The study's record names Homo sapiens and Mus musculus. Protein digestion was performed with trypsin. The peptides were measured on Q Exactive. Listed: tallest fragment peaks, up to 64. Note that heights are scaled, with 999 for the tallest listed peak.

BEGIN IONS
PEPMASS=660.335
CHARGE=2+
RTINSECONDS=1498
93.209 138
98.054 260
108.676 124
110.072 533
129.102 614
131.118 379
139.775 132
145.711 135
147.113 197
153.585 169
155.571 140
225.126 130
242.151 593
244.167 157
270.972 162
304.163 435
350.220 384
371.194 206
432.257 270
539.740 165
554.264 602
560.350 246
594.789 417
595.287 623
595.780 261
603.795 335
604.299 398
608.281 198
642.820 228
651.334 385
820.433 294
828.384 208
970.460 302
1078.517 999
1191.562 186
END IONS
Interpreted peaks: {"y1": 147.113, "y3": 432.257, "y4": 560.350, "y6": 820.433, "y8": 1078.517, "y9^2+": 603.795, "b2": 242.151, "b3": 371.194, "y1-H2O": 129.102, "y9-H2O^2+": 594.789, "y9-NH3^2+": 595.287, "b2-NH3": 225.126, "parent-H2O^2+": 651.334, "y9^2+ isotope": 604.299}
Ranking: {"IQEEMEKERK": 0.99}
Chemical formula: C54H94N16O20S
Monoisotopic mass: 1318.6551 Da
Bonds covered: 7 of 9
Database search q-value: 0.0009
Order not fixed by the main ion series: M5-E6, E8-R9